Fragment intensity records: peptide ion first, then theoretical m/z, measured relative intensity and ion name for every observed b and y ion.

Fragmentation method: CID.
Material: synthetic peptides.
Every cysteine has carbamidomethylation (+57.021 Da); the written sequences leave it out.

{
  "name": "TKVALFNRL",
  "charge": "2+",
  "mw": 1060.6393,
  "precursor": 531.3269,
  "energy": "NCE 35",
  "mz": [230.150, 288.203, 329.218, 400.255, 402.246, 465.780, 480.803, 513.340, 549.314, 660.408, 662.398, 733.436, 832.504],
  "RelativeIntensity": [0.33, 0.01, 0.29, 0.15, 0.11, 0.17, 0.09, 0.21, 0.45, 0.06, 0.32, 0.88, 1.00],
  "ion": ["b2", "y2", "b3", "b4", "y3", "b8(2+)", "y8(2+)", "b5", "y4", "b6", "y5", "y6", "y7"]
}

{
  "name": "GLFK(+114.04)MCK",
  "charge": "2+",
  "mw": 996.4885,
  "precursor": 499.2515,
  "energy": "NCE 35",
  "mz": [147.113, 171.113, 307.143, 318.181, 414.199, 438.184, 470.741, 560.319, 680.322, 691.360, 827.390, 851.390],
  "RelativeIntensity": [0.02, 0.05, 0.14, 0.04, 1.00, 0.26, 0.15, 0.13, 0.28, 0.11, 0.33, 0.14],
  "ion": ["y1", "b2", "y2", "b3", "y5(2+)", "y3", "y6(2+)", "b4", "y4", "b5", "y5", "b6"]
}

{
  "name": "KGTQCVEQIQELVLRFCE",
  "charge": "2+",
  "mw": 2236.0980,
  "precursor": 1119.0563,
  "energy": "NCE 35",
  "mz": [415.230, 455.159, 522.761, 575.261, 586.790, 597.303, 611.261, 651.311, 653.845, 674.329, 707.853, 724.345, 757.388, 782.395, 803.372, 813.930, 823.413, 831.930, 891.980, 931.430, 936.497, 965.514, 975.974, 1026.498, 1044.514, 1045.530, 1055.009, 1065.540, 1172.573, 1193.598, 1301.615, 1306.682, 1414.699, 1434.741, 1513.768, 1563.784, 1626.852, 1662.852, 1782.953, 1822.883, 1950.941],
  "RelativeIntensity": [0.02, 0.07, 0.02, 0.07, 0.02, 0.02, 0.56, 0.03, 0.02, 0.14, 0.08, 0.86, 0.04, 0.02, 0.28, 0.04, 0.85, 0.03, 0.59, 0.22, 0.74, 0.33, 0.06, 0.14, 0.65, 0.73, 0.47, 0.61, 0.14, 1.00, 0.23, 0.69, 0.28, 0.70, 0.32, 0.86, 0.22, 0.27, 0.03, 0.25, 0.05],
  "ion": ["b4", "y3", "b9(2+)", "b5", "b10(2+)", "y9(2+)", "y4", "b11(2+)", "y10(2+)", "b6", "b12(2+)", "y5", "b13(2+)", "y12(2+)", "b7", "b14(2+)", "y6", "y13(2+)", "b15(2+)", "b8", "y7", "b16(2+)", "y15(2+)", "y16(2+)", "b9", "b17(2+)", "y17(2+)", "y8", "b10", "y9", "b11", "y10", "b12", "y11", "b13", "y12", "b14", "y13", "b15", "y14", "y15"]
}

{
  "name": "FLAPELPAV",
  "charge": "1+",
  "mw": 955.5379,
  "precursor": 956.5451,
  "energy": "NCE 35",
  "mz": [286.176, 399.260, 558.292, 625.356, 671.376, 696.393, 768.429, 839.466],
  "RelativeIntensity": [0.04, 0.04, 0.07, 0.45, 1.00, 0.16, 0.03, 0.11],
  "ion": ["y3", "y4", "b5", "y6", "b6", "y7", "b7", "b8"]
}

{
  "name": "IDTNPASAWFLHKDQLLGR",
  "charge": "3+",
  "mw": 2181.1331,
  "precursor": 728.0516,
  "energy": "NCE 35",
  "mz": [229.118, 330.166, 444.209, 483.778, 540.320, 586.367, 613.854, 701.394, 706.893, 742.412, 785.928, 798.894, 821.447, 829.489, 869.973, 926.995, 966.548, 977.518, 1035.032],
  "RelativeIntensity": [0.02, 0.02, 0.03, 0.02, 0.01, 0.03, 0.04, 0.04, 0.04, 0.07, 0.04, 0.01, 0.07, 0.01, 1.00, 0.19, 0.01, 0.39, 0.17],
  "ion": ["b2", "b3", "b4", "y8(2+)", "y9(2+)", "y5", "y10(2+)", "y6", "y11(2+)", "y12(2+)", "y13(2+)", "b14(2+)", "y14(2+)", "y7", "y15(2+)", "y16(2+)", "y8", "y17(2+)", "y18(2+)"]
}

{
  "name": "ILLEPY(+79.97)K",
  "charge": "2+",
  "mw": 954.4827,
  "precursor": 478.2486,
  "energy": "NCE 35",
  "mz": [147.113, 227.175, 340.259, 365.165, 421.707, 469.302, 487.195, 616.238, 729.322, 809.384, 842.406],
  "RelativeIntensity": [0.02, 0.38, 0.10, 0.12, 0.08, 0.52, 0.24, 0.20, 1.00, 0.03, 0.05],
  "ion": ["y1", "b2", "b3", "y5(2+)", "y6(2+)", "b4", "y3", "y4", "y5", "b6", "y6"]
}

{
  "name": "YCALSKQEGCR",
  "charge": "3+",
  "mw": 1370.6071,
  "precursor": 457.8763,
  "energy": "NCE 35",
  "mz": [175.119, 324.101, 325.140, 389.187, 392.171, 395.138, 426.208, 432.703, 489.245, 490.729, 508.222, 521.214, 524.764, 595.254, 599.255, 604.779, 649.272, 723.349],
  "RelativeIntensity": [0.05, 0.19, 0.06, 0.04, 0.10, 0.05, 0.03, 0.10, 0.24, 0.03, 0.03, 0.06, 1.00, 0.02, 0.02, 0.32, 0.04, 0.02],
  "ion": ["y1", "b2", "y5(2+)", "y6(2+)", "y3", "b3", "b7(2+)", "y7(2+)", "y8(2+)", "b8(2+)", "b4", "y4", "y9(2+)", "b5", "b10(2+)", "y10(2+)", "y5", "b6"]
}

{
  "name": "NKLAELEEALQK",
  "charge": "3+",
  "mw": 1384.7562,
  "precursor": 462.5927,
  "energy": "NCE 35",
  "mz": [147.113, 214.137, 243.145, 278.658, 335.200, 356.229, 359.193, 399.721, 415.735, 427.266, 499.761, 515.774, 556.309, 572.316, 620.333, 636.364, 669.393, 717.378, 798.436],
  "RelativeIntensity": [0.03, 0.01, 0.36, 0.01, 0.31, 0.12, 0.26, 0.69, 0.01, 0.07, 0.03, 0.03, 0.10, 1.00, 0.06, 0.39, 0.24, 0.31, 0.07],
  "ion": ["y1", "b4(2+)", "b2", "b5(2+)", "b6(2+)", "b3", "y6(2+)", "b7(2+)", "y7(2+)", "b4", "b9(2+)", "y9(2+)", "b5", "y10(2+)", "b11(2+)", "y11(2+)", "b6", "y6", "b7"]
}

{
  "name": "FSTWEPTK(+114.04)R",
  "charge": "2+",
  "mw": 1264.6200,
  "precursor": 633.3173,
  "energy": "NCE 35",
  "mz": [417.257, 465.743, 516.267, 518.305, 522.235, 559.783, 615.357, 651.277, 744.400, 930.479, 1031.527, 1091.516],
  "RelativeIntensity": [0.04, 0.06, 0.18, 0.02, 0.02, 0.04, 1.00, 0.04, 0.34, 0.11, 0.03, 0.02],
  "ion": ["y2", "y6(2+)", "y7(2+)", "y3", "b4", "y8(2+)", "y4", "b5", "y5", "y6", "y7", "b8"]
}

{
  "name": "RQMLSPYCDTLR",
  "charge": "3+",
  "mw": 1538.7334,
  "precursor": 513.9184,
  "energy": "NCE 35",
  "mz": [175.119, 265.149, 285.167, 288.203, 308.665, 332.658, 357.192, 389.251, 414.189, 416.207, 438.723, 462.716, 504.278, 506.232, 529.292, 576.252, 616.324, 626.776, 628.294, 664.308, 683.318, 713.376, 827.372, 876.440, 924.424, 1011.456],
  "RelativeIntensity": [0.02, 0.02, 0.03, 0.02, 0.16, 0.15, 0.08, 0.04, 0.02, 0.09, 0.12, 1.00, 0.33, 0.19, 0.14, 0.03, 0.70, 0.03, 0.01, 0.42, 0.03, 0.03, 0.07, 0.07, 0.13, 0.03],
  "ion": ["y1", "b4(2+)", "b2", "y2", "b5(2+)", "y5(2+)", "b6(2+)", "y3", "y6(2+)", "b3", "b7(2+)", "y7(2+)", "y4", "y8(2+)", "b4", "b9(2+)", "b5", "b10(2+)", "y10(2+)", "y5", "b11(2+)", "b6", "y6", "b7", "y7", "y8"]
}

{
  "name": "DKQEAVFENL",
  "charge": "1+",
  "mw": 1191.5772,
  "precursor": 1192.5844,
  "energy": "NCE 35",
  "mz": [372.188, 501.230, 522.256, 572.267, 621.324, 671.336, 692.361, 818.404, 821.404, 947.447, 949.463, 1061.490, 1077.557],
  "RelativeIntensity": [0.02, 0.08, 0.04, 0.13, 0.03, 0.82, 0.04, 0.59, 0.04, 1.00, 0.11, 0.71, 0.42],
  "ion": ["b3", "b4", "y4", "b5", "y5", "b6", "y6", "b7", "y7", "b8", "y8", "b9", "y9"]
}

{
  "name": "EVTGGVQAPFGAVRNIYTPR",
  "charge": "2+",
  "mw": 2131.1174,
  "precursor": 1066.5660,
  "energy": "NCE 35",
  "mz": [373.219, 536.283, 543.277, 649.367, 671.336, 695.883, 731.402, 742.373, 763.410, 795.431, 844.965, 873.476, 901.987, 930.984, 952.510, 1002.045, 1018.579, 1146.638, 1369.722, 1390.759, 1483.765, 1596.849, 1759.913, 1860.960, 1958.013],
  "RelativeIntensity": [0.04, 0.07, 0.02, 0.09, 0.02, 0.16, 0.11, 0.09, 0.16, 0.07, 0.07, 0.09, 0.13, 0.02, 0.07, 1.00, 0.11, 0.02, 0.13, 0.09, 0.04, 0.07, 0.09, 0.16, 0.02],
  "ion": ["y3", "y4", "b6", "y5", "b7", "y12(2+)", "y13(2+)", "b8", "y6", "y14(2+)", "y15(2+)", "y16(2+)", "y17(2+)", "b18(2+)", "y18(2+)", "y19(2+)", "y8", "y10", "b14", "y12", "b15", "b16", "b17", "b18", "b19"]
}

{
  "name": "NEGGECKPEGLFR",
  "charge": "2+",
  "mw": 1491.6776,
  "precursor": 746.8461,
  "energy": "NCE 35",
  "mz": [322.187, 423.745, 435.271, 492.293, 621.336, 625.303, 689.825, 718.388, 775.304, 1001.399, 1135.556, 1171.505, 1318.573],
  "RelativeIntensity": [0.09, 0.01, 0.03, 0.16, 0.03, 0.02, 0.17, 1.00, 0.14, 0.03, 0.02, 0.03, 0.02],
  "ion": ["y2", "y7(2+)", "y3", "y4", "y5", "y11(2+)", "y12(2+)", "y6", "b7", "b9", "y9", "b11", "b12"]
}